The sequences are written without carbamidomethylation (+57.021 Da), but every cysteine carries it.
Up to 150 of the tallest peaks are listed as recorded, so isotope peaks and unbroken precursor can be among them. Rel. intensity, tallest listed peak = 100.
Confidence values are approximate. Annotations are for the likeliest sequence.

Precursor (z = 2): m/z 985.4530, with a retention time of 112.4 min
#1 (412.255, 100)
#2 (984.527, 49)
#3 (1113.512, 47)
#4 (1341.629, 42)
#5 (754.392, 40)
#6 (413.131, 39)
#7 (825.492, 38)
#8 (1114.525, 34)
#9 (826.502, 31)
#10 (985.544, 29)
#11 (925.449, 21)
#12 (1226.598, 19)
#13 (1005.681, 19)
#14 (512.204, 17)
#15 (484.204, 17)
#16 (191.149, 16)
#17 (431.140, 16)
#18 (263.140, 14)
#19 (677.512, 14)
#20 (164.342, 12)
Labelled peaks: 412.255 -> y4, 754.392 -> y7, 925.449 -> y9, 1113.512 -> y11, 1226.598 -> y12, 1341.629 -> y13, 431.140 -> b4, 413.131 -> b4-18, 512.204 -> b5-18, 1114.525 -> y11 M+1
Possible identities:
1. EGEDVVDLGMGNPNMPPAK (90%)
Mods: none
Formula: C82H132N22O30S2
Theoretical neutral mass: 1968.8921 Da
Error: -0.3 ppm
Stretches of unproven order: E1-D4, G9-M10, G11-N12, P13-M15, P16-K19

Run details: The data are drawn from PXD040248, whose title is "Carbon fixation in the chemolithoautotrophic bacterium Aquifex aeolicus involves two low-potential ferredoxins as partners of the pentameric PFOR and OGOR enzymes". Source organism: Aquifex aeolicus. Experimental condition: strain: VF5; material: cells; medium: SME mineral medium with thiosulfate under H2/CO2; time: late exponential phase; extract: total protein extract (5% SDS), S-Trap digestion. The peptides result from digestion with trypsin. MS instrument: Q Exactive | fragmentation: HCD.